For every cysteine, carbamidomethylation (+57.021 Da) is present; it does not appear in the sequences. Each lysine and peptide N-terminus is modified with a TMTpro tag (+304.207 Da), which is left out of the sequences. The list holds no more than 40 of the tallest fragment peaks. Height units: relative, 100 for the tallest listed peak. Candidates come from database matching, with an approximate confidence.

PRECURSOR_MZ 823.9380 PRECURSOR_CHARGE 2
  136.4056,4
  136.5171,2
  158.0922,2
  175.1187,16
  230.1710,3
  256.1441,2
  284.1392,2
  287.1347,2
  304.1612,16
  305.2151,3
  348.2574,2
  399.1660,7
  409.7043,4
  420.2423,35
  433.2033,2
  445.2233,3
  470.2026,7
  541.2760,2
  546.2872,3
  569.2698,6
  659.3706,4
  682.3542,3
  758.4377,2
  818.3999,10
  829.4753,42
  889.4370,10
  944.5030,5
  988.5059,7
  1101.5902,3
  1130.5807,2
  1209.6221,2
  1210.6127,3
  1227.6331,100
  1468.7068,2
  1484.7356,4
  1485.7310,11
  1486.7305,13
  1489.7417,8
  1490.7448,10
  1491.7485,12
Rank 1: DPWDAVLLEER
Assignment confidence: near certain, 99%
Alternative assignments: -
Modified residues: only the fixed ones | Mass error: -1.3 ppm | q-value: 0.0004 | Taxon: Homo sapiens | Measured neutral mass: 1645.861 Da | Residues the ladder does not order: none
Interpreted peaks: 1227.63 -> y10; 829.48 -> y7; 420.24 -> b1; 175.12 -> y1; 304.16 -> y2; 818.40 -> b4; 889.44 -> b5; 399.17 -> int. PWD; 470.20 -> int. PWDA; 988.51 -> b6; 569.27 -> int. PWDAV; 944.50 -> y8; 659.37 -> y5; 682.35 -> int. PWDAVL; 1101.59 -> b7; 1210.61 -> y10-NH3; 305.22 -> cleaved tag; 546.29 -> y4; 158.09 -> y1-NH3; 1130.58 -> y9; 1209.62 -> y10-H2O; 284.14 -> int. PW; 758.44 -> y6; 287.13 -> y2-NH3; 433.20 -> y3; 256.14 -> int. PW-CO

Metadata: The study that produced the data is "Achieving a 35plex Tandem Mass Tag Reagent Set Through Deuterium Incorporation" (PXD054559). Organism: Homo sapiens. Conditions of this sample: material: cells. Protein cleavage by trypsin. Fragmentation technique: HCD.